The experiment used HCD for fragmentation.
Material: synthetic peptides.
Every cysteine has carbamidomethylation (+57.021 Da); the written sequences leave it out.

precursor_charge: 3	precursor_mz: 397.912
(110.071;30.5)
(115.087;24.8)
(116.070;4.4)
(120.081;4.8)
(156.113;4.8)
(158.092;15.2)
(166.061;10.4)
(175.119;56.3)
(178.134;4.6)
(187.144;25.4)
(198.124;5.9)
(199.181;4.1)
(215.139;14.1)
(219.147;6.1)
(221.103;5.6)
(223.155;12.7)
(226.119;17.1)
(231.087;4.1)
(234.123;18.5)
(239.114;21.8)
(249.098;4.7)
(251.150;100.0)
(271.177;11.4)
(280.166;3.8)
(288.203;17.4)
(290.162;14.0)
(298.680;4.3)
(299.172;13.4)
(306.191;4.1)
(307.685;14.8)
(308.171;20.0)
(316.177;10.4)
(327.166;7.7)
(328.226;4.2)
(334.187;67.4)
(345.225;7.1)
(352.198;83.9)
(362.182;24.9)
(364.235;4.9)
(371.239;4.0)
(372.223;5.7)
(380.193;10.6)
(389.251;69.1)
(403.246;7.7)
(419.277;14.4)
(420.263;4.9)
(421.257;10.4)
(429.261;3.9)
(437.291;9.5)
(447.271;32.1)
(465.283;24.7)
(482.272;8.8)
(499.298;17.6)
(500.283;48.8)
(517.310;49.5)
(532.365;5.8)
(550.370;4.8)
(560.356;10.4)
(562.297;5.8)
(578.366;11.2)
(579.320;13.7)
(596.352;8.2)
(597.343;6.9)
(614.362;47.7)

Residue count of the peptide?
It contains 10 residues.

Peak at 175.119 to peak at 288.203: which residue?
The observed gap, 113.084, agrees with the residue mass of leucine or isoleucine (L/I), 113.084.

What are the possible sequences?
LHTLLPQTLR, very high, 99%

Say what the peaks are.
110.071,imm H
158.092,y(1)-17
175.119,y(1)
187.144,int(TL-28)
198.124,int(PQ-28)
215.139,int(TL)
221.103,int(HT-18)
223.155,a(2)
226.119,int(PQ)
239.114,int(HT)
251.150,b(2)
271.177,y(2)-17
288.203,y(2)
298.680,y(5)-18^2+
299.172,y(5)-17^2+
307.685,y(5)^2+
327.166,int(PQT)
334.187,b(3)-18
352.198,b(3)
371.239,y(3)-18
372.223,y(3)-17
389.251,y(3)
447.271,b(4)-18
465.283,b(4)
499.298,y(4)-18
500.283,y(4)-17
517.310,y(4)
550.370,a(5)
560.356,b(5)-18
578.366,b(5)
596.352,y(5)-18
614.362,y(5)

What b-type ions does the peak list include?
b2, b3, b4 and b5.

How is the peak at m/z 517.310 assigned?
m/z 517.310: y(4), the last 4 residues (QTLR), charge 1+.

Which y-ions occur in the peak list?
y1, y2, y3, y4 and y5.

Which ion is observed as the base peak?
It is b(2) at m/z 251.150: the first 2 residues (LH), charge 1+.